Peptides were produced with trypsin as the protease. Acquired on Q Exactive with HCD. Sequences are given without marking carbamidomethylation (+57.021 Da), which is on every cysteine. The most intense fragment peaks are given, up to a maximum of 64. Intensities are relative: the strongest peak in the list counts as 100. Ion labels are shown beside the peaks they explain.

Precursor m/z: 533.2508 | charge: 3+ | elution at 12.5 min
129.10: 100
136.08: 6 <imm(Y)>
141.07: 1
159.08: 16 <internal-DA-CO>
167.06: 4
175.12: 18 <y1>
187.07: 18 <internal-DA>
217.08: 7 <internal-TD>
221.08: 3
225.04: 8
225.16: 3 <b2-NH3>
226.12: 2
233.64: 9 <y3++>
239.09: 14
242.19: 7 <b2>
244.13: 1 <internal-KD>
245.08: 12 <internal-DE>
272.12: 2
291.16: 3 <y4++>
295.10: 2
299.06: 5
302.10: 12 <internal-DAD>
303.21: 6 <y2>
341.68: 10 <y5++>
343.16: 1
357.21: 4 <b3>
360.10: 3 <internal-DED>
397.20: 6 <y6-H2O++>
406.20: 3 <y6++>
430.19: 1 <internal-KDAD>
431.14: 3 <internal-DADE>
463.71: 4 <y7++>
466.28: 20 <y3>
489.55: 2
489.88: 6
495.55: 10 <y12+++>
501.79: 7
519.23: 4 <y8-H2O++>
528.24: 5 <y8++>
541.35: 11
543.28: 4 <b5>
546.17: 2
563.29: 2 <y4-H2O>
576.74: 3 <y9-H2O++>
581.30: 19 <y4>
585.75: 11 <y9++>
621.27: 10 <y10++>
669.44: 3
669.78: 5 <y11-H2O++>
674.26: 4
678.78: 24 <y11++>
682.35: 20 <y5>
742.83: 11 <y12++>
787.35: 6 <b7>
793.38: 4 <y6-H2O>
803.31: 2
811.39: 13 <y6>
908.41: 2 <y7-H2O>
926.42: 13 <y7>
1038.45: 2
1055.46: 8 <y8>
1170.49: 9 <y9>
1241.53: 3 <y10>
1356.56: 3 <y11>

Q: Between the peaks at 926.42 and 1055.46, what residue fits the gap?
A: The gap is 129.04, which matches glutamate (E), residue mass 129.04.

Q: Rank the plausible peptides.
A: LKDADEDETDYKR, 99%